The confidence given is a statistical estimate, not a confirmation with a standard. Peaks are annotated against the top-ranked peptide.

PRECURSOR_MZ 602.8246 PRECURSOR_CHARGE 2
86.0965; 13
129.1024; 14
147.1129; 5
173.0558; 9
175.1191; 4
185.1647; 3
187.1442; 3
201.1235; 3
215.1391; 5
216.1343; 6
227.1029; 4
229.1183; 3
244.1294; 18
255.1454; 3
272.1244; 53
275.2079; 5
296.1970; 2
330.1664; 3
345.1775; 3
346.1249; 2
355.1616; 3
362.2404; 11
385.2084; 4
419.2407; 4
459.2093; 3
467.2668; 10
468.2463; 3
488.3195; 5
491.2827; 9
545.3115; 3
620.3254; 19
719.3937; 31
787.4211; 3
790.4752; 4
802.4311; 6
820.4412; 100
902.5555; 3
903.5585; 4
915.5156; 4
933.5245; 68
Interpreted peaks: no assignments
Suggested sequence: no peptide assigned
Observed mass: 1203.635 Da

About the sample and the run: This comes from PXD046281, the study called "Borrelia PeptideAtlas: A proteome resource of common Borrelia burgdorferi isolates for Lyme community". organism=Borreliella burgdorferi. The sample: run type: fraction series; strain: B31-5A4; extract: total proteome, high pH reversed-phase fractionation; fraction: fraction 6.